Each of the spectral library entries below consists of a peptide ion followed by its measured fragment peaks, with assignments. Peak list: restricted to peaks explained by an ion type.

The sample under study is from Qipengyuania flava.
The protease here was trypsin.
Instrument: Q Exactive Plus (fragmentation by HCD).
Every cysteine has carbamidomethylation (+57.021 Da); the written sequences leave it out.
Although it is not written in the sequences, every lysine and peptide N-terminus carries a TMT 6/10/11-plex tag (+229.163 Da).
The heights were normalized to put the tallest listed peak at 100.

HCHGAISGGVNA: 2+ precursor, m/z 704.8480
110.072 2 H immonium
145.061 5 int. SG
186.087 4 y2-H2O
187.071 21 y2-NH3
202.082 5 int. SGG
204.098 26 y2
214.118 8 int. VN
230.169 8 whole tag
271.140 4 int. GVN
301.150 8 int. SGGV
303.167 4 y3
315.166 5 int. ISGG
342.177 2 y4-H2O
367.228 15 b1
453.233 48 b6²⁺
487.744 31 b7-H2O²⁺
496.749 13 b7²⁺
499.264 4 a2
516.257 17 b8-H2O²⁺
525.260 21 b8²⁺
527.258 15 b2
544.766 15 b9-H2O²⁺
553.771 100 b9²⁺
603.307 15 b10²⁺
636.326 5 a3
660.323 11 b11²⁺
664.316 17 b3
696.337 5 parent-NH3²⁺
721.338 14 b4
764.385 9 a5
792.375 34 b5
877.467 9 a6
905.458 21 b6
974.479 5 b7-H2O
992.492 2 b7
1049.504 4 b8
1078.532 2 a9
1106.536 13 b9
1205.591 2 b10
Est. probability: 99%

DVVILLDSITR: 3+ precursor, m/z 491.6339
112.087 2 R-NH3 immonium
158.092 4 y1-NH3
173.128 4 int. SI-CO
175.119 17 y1
199.180 12 int. IL-CO
201.123 5 int. SI
215.137 1 int. IT
227.175 4 int. IL
229.118 5 int. LD
230.170 5 whole tag
259.139 16 y2-NH3
276.166 7 y2
298.139 5 int. LDS-H2O
316.150 6 int. LDS
345.196 17 b1
389.250 5 y3
416.269 10 a2
444.262 42 b2
458.270 1 y4-H2O
459.256 1 y4-NH3
476.282 47 y4
515.334 10 a3
543.331 100 b3
573.300 5 y5-H2O
591.309 59 y5
628.421 7 a4
656.417 75 b4
686.382 4 y6-H2O
687.370 1 y6-NH3
704.392 38 y6
769.500 20 b5
817.476 18 y7
930.552 3 y8
Est. probability: 99%

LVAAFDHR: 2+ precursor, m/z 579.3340
110.071 47 H immonium
120.081 3 F immonium
157.108 3 y1-H2O
158.093 2 y1-NH3
175.119 37 y1
230.170 37 whole tag
294.167 13 y2-H2O
295.148 4 y2-NH3
312.177 100 y2
315.259 9 a1
343.252 22 b1
414.327 2 a2
442.322 17 b2
483.279 3 b7-H2O²⁺
513.359 12 b3
584.397 14 b4
645.310 2 y5
731.458 3 b5
846.490 48 b6
Est. probability: 99%